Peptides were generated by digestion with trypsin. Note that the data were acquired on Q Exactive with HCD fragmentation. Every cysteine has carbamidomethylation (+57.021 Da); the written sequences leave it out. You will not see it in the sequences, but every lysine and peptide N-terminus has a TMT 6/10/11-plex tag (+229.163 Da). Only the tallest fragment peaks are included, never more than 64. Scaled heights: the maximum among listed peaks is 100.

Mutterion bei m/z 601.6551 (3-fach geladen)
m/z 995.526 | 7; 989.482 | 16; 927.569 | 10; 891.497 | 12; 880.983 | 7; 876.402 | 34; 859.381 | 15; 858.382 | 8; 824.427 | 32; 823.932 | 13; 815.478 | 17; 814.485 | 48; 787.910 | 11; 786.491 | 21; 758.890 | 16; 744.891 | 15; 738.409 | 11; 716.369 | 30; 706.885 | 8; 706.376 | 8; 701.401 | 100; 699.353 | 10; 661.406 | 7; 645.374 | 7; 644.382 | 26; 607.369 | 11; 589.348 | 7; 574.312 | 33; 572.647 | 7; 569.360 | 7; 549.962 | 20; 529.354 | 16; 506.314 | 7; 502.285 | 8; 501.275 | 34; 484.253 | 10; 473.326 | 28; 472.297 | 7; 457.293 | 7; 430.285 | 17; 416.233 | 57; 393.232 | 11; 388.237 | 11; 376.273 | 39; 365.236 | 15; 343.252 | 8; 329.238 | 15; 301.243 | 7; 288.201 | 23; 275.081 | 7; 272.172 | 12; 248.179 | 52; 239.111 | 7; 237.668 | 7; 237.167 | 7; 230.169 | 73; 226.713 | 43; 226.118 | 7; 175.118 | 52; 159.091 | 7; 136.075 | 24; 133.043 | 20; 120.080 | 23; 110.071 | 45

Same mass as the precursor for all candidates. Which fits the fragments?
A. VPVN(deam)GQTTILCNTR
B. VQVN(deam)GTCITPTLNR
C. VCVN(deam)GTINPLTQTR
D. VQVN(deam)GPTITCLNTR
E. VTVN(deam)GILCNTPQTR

Option E, VTVN(deam)GILCNTPQTR. The b and y ions that match come to 2 for A, 6 for B, 2 for C, 3 for D and 12 for E.

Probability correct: 0.99
Ions assigned: b5+ 701.401, whole tag 230.169, y1+ 175.118, b6+ 814.485, y4+ 501.275, y7+ 876.402, y6+ 716.369, b4+ 644.382, a6+ 786.491, Imm-C(cam) 133.043, b2+ 430.285, b6+ 13C 815.478, b3+ 529.354, y8+ 989.482, b1+ 329.238, y4-NH3+ 484.253, b7+ 927.569, y4+ 13C 502.285, y7-H2O+ 858.382, a1+ 301.243